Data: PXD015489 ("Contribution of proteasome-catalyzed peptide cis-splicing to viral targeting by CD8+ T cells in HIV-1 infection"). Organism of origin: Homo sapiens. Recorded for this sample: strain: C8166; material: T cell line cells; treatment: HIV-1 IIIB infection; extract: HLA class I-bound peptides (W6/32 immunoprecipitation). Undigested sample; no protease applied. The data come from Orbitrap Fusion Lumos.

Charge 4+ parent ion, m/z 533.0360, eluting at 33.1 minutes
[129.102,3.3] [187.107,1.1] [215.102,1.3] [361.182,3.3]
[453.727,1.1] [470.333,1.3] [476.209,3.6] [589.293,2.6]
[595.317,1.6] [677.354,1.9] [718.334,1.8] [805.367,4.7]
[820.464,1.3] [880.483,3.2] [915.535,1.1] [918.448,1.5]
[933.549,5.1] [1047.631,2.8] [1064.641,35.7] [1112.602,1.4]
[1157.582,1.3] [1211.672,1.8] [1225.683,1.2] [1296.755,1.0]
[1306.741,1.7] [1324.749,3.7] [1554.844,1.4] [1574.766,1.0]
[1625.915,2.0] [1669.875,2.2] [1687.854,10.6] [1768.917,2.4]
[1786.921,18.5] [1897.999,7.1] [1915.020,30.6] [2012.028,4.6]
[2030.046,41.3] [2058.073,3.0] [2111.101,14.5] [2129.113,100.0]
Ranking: {"VDKVLERDQKLSELDDRA": "99%"}
Modifications: none | Monoisotopic mass: 2128.1124 Da | Explained intensity: 74% | Bonds covered: 11 of 17 | Measured neutral mass: 2128.115 Da | Stretches of unproven order: E6-K10, D16-A18
Annotated peaks: 2129.11 is precursor, 2030.05 is y17, 1915.02 is y16, 1786.92 is y15, 1687.85 is y14, 1898.00 is y16-NH3, 805.37 is y7, 2012.03 is y17-H2O, 1324.75 is b11, 476.21 is y4, 361.18 is y3, 589.29 is y5, 677.35 is y17^3, 718.33 is y6, 1211.67 is b10, 1306.74 is b11-H2O, 918.45 is y8, 1157.58 is y10-NH3, 215.10 is b2, 187.11 is a2, 1296.76 is a11, 1574.77 is y13